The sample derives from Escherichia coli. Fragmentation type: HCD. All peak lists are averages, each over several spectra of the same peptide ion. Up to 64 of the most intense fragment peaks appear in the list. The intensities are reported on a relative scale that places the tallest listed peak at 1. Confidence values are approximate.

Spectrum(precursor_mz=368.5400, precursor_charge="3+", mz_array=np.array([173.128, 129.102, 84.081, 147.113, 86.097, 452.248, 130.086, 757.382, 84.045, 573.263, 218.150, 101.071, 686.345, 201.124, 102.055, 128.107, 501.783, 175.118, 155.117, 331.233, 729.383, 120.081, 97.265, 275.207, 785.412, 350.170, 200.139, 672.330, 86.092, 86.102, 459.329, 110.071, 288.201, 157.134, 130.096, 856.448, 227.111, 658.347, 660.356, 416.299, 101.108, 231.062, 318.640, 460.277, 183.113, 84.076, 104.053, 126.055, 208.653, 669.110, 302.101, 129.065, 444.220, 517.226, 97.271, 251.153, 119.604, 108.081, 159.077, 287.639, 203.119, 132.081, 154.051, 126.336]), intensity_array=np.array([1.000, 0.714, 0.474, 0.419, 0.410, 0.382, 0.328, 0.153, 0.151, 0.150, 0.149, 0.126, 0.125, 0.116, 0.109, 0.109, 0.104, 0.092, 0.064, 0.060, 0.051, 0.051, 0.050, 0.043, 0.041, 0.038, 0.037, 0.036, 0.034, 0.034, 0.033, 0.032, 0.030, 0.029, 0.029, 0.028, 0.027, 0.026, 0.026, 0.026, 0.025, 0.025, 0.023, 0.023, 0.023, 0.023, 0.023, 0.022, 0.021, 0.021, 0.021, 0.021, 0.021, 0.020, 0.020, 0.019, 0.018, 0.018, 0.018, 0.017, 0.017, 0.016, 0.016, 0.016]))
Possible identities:
1. TVSRAEELAK - 0.99
Modifications: none; Chemical formula: C46H82N14O17; Backbone bonds with an ion: 7 of 9; Source protein: Shikimate dehydrogenase (NADP(+)) (aroE, P15770); Location: 151-160; Residues whose order the peaks leave open: S3-R4, A5-E6
Annotation: 84.05 (imm E-H2O); 84.08 (imm K-NH3); 86.10 (imm L/I); 101.11 (imm K); 102.06 (imm E); 129.10 (y1-H2O); 130.09 (y1-NH3); 147.11 (y1); 173.13 (a2); 183.11 (b2-H2O); 200.14 (y2-H2O); 201.12 (b2); 218.15 (y2); 331.23 (y3); 444.22 (internal-SRAE); 452.25 (y8 2+); 460.28 (y4); 501.78 (y9 2+); 660.36 (y6)